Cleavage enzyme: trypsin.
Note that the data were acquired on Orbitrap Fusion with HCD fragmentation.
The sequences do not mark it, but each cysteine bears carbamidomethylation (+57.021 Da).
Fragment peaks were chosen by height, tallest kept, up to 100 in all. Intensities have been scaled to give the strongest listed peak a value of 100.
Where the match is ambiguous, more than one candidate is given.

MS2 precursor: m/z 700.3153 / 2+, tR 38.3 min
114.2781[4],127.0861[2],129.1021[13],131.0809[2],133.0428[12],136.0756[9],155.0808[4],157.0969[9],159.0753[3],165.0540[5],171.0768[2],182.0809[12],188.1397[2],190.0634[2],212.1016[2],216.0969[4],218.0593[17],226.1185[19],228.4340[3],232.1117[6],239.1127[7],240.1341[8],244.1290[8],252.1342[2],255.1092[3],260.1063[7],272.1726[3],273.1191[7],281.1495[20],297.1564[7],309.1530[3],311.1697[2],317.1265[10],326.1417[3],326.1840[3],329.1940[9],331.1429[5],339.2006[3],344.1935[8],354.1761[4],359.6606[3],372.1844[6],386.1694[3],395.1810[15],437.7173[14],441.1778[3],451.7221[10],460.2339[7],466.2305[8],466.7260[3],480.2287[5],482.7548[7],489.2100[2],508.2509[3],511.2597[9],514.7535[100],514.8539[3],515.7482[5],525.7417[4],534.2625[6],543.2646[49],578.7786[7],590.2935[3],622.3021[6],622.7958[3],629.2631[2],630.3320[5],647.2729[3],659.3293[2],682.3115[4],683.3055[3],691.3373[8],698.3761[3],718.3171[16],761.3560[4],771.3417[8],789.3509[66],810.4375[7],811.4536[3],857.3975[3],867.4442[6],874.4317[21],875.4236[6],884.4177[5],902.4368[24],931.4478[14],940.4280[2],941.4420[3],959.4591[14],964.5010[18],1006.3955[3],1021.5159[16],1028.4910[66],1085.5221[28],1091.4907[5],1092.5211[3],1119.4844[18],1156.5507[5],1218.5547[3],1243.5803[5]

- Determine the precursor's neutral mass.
  Applying (m/z − 1.00728) × 2 yields 1398.616 Da.

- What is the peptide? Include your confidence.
  * THSYGTAAIGCVY (high)

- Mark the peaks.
  182.0809 y_1+, 281.1495 y_2+, 441.1778 y_3+, 682.3115 y_6+, 239.1127 b_2+, 326.1417 b_3+, 489.2100 b_4+, 647.2729 b_6+, 718.3171 b_7+, 359.6606 b_7++, 789.3509 b_8+, 395.1810 b_8++, 902.4368 b_9+, 451.7221 b_9++, 959.4591 b_10+, 480.2287 b_10++, 1119.4844 b_11+, 1218.5547 b_12+, 629.2631 b_6-H2O+, 771.3417 b_8-H2O+, 386.1694 b_8-H2O++, 884.4177 b_9-H2O+, 941.4420 b_10-H2O+, 761.3560 a_8+, 1091.4907 a_11+, 226.1185 int. TAA-H2O, 244.1290 int. TAA, 317.1265 int. GCV, 331.1429 int. IGC, 133.0428 C(cam) immonium, 136.0756 Y immonium

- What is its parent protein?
  NADH dehydrogenase [ubiquinone] 1 alpha subcomplex subunit 11 (Ndufa11, Q80W89), residues 105 to 117.